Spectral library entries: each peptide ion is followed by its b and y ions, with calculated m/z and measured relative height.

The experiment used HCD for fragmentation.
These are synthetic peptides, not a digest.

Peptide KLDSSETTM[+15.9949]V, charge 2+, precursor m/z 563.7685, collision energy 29
118.086 25 y_1
242.186 8 b_2
265.122 100 y_2
330.664 1 b_6++
357.213 13 b_3
366.169 24 y_3
381.187 2 b_7++
431.711 4 b_8++
444.245 5 b_4
467.217 8 y_4
505.229 8 b_9++
531.277 10 b_5
596.260 2 y_5
660.320 22 b_6
683.292 1 y_6
761.368 28 b_7
770.324 2 y_7
862.415 58 b_8
1009.451 30 b_9

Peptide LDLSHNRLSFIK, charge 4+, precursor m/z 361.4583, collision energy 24
147.113 15 y_1
229.118 12 b_2
260.197 3 y_2
338.866 6 y_8+++
367.877 14 y_9+++
405.572 21 y_10+++
418.722 3 b_7++
439.266 14 y_7++
443.914 68 y_11+++
494.297 2 y_4
507.796 23 y_8++
518.780 2 b_9++
551.312 100 y_9++
592.315 5 b_10++
607.854 3 y_10++
877.525 3 y_7

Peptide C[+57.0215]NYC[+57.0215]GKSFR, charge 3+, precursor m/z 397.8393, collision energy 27
175.119 29 y_1
205.113 4 y_3++
269.161 5 y_4++
275.081 12 b_2
297.672 44 y_5++
322.187 13 y_2
377.687 87 y_6++
409.219 96 y_3
438.144 8 b_3
459.219 100 y_7++
516.240 54 y_8++
537.314 12 y_4
594.336 58 y_5
754.366 31 y_6

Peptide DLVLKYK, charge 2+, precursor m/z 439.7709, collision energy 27
147.113 6 y_1
229.118 63 b_2
310.176 21 y_2
325.715 14 y_5++
328.187 15 b_3
382.257 12 y_6++
438.271 20 y_3
441.271 2 b_4
551.355 72 y_4
650.424 100 y_5
732.429 3 b_6
763.508 1 y_6

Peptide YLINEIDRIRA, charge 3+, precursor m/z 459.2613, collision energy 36
246.156 2 y_2
258.174 23 y_4++
277.155 8 b_2
359.240 4 y_3
372.230 9 y_6++
436.751 5 y_7++
493.773 34 y_8++
550.315 100 y_9++
606.857 43 y_10++
872.495 1 y_7
986.538 2 y_8

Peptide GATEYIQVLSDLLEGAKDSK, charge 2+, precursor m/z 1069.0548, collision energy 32
129.066 1 b_2
147.113 7 y_1
230.114 19 b_3
234.145 27 y_2
349.172 19 y_3
359.156 35 b_4
477.267 26 y_4
522.219 55 b_5
548.304 13 y_5
605.325 58 y_6
635.304 32 b_6
734.368 47 y_7
751.907 5 y_14++
763.362 16 b_7
808.449 7 y_15++
847.452 30 y_8
862.430 28 b_8
889.980 8 y_16++
954.502 3 y_17++
960.536 39 y_9
975.515 8 b_9
1075.563 23 y_10
1162.595 86 y_11
1275.679 100 y_12
1374.747 57 y_13
1502.806 54 y_14
1615.890 26 y_15
1778.953 8 y_16

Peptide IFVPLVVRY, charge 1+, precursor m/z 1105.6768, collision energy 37
261.160 100 b_2
338.182 11 y_2
360.228 29 b_3
437.251 11 y_3
457.281 26 b_4
536.319 9 y_4
570.365 21 b_5
649.403 2 y_5
669.433 14 b_6
746.456 26 y_6
845.524 7 y_7
924.603 12 b_8
992.593 4 y_8

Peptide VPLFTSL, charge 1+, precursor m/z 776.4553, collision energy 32
132.102 4 y_1
197.128 100 b_2
219.134 37 y_2
310.213 99 b_3
320.182 13 y_3
457.281 79 b_4
467.250 19 y_4
558.329 36 b_5
645.361 12 b_6
677.387 68 y_6

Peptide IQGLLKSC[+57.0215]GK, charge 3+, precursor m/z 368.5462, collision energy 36
147.113 21 y_1
204.134 44 y_2
242.150 7 b_2
290.150 4 y_5++
299.171 17 b_3
346.692 6 y_6++
364.165 43 y_3
403.234 4 y_7++
431.744 2 y_8++
451.197 100 y_4
579.292 62 y_5
692.376 25 y_6
805.460 2 y_7
862.482 4 y_8

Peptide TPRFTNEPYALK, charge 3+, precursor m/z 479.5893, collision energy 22
147.113 5 y_1
260.197 4 y_2
296.179 39 y_5++
302.166 5 b_5++
331.234 7 y_3
359.188 12 b_6++
423.709 45 b_7++
468.245 11 y_8++
472.235 5 b_8++
494.297 16 y_4
502.277 3 b_4
591.350 100 y_5
603.325 8 b_5
619.830 5 y_10++
668.356 22 y_11++
717.368 21 b_6
720.393 11 y_6
834.436 6 y_7
846.410 21 b_7